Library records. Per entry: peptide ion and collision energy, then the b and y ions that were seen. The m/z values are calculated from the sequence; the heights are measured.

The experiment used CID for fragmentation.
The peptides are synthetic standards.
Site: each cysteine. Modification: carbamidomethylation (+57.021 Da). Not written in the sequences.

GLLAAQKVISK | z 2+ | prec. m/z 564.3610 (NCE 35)
m/z: 171.113 Int.: 40 b2
m/z: 234.145 Int.: 230 y2
m/z: 284.197 Int.: 220 b3
m/z: 341.716 Int.: 20 b7^2
m/z: 347.229 Int.: 170 y3
m/z: 351.729 Int.: 10 y6^2
m/z: 355.234 Int.: 100 b4
m/z: 387.248 Int.: 100 y7^2
m/z: 422.766 Int.: 440 y8^2
m/z: 426.271 Int.: 80 b5
m/z: 446.297 Int.: 170 y4
m/z: 447.792 Int.: 30 b9^2
m/z: 479.308 Int.: 999 y9^2
m/z: 535.850 Int.: 60 y10^2
m/z: 554.330 Int.: 30 b6
m/z: 574.392 Int.: 150 y5
m/z: 682.425 Int.: 60 b7
m/z: 702.451 Int.: 290 y6
m/z: 773.488 Int.: 659 y7
m/z: 781.493 Int.: 240 b8
m/z: 844.525 Int.: 549 y8
m/z: 894.577 Int.: 370 b9
m/z: 957.609 Int.: 130 y9
m/z: 981.609 Int.: 90 b10

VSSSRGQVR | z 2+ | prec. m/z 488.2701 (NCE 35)
m/z: 175.119 Int.: 849 y1
m/z: 187.108 Int.: 120 b2
m/z: 230.137 Int.: 30 y4^2
m/z: 259.140 Int.: 40 b5^2
m/z: 274.187 Int.: 100 y2
m/z: 287.651 Int.: 80 b6^2
m/z: 308.188 Int.: 70 y5^2
m/z: 351.680 Int.: 160 b7^2
m/z: 361.172 Int.: 320 b4
m/z: 395.220 Int.: 340 y7^2
m/z: 401.214 Int.: 150 b8^2
m/z: 402.246 Int.: 420 y3
m/z: 438.736 Int.: 320 y8^2
m/z: 459.267 Int.: 999 y4
m/z: 517.273 Int.: 320 b5
m/z: 574.294 Int.: 200 b6
m/z: 615.369 Int.: 140 y5
m/z: 702.401 Int.: 290 y6
m/z: 789.433 Int.: 20 y7
m/z: 801.421 Int.: 729 b8
m/z: 876.465 Int.: 10 y8

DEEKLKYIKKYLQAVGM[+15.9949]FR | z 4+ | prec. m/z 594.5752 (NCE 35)
m/z: 175.119 Int.: 10 y1
m/z: 235.115 Int.: 30 y3^2
m/z: 245.077 Int.: 90 b2
m/z: 263.626 Int.: 10 y4^2
m/z: 313.160 Int.: 70 y5^2
m/z: 322.187 Int.: 40 y2
m/z: 340.518 Int.: 10 b8^3
m/z: 348.679 Int.: 10 y6^2
m/z: 372.200 Int.: 40 b6^2
m/z: 374.119 Int.: 40 b3
m/z: 410.222 Int.: 10 y10^3
m/z: 412.708 Int.: 20 y7^2
m/z: 452.920 Int.: 20 y11^3
m/z: 453.732 Int.: 50 b7^2
m/z: 469.223 Int.: 70 y3
m/z: 480.270 Int.: 40 b11^3
m/z: 490.615 Int.: 40 y12^3
m/z: 502.214 Int.: 60 b4
m/z: 510.274 Int.: 90 b8^2
m/z: 517.964 Int.: 150 b12^3
m/z: 526.244 Int.: 809 y4
m/z: 544.969 Int.: 370 y13^3
m/z: 550.781 Int.: 80 y9^2
m/z: 560.650 Int.: 90 b13^3
m/z: 574.322 Int.: 220 b9^2
m/z: 584.329 Int.: 120 b14^3
m/z: 615.298 Int.: 170 b5
m/z: 617.352 Int.: 629 b15^3
m/z: 625.313 Int.: 430 y5
m/z: 636.359 Int.: 110 b16^3
m/z: 638.369 Int.: 50 b10^2
m/z: 668.061 Int.: 270 y16^3
m/z: 678.876 Int.: 160 y11^2
m/z: 685.371 Int.: 80 b17^3
m/z: 696.350 Int.: 400 y6
m/z: 711.075 Int.: 999 y17^3
m/z: 719.901 Int.: 100 b11^2
m/z: 734.394 Int.: 50 b18^3
m/z: 735.419 Int.: 160 y12^2
m/z: 743.393 Int.: 170 b6
m/z: 754.089 Int.: 90 y18^3
m/z: 776.443 Int.: 210 b12^2
m/z: 816.950 Int.: 90 y13^2
m/z: 824.408 Int.: 50 y7
m/z: 840.472 Int.: 190 b13^2
m/z: 875.991 Int.: 230 b14^2
m/z: 880.998 Int.: 20 y14^2
m/z: 906.457 Int.: 30 b7
m/z: 925.525 Int.: 40 b15^2
m/z: 937.492 Int.: 50 y8
m/z: 1019.541 Int.: 20 b8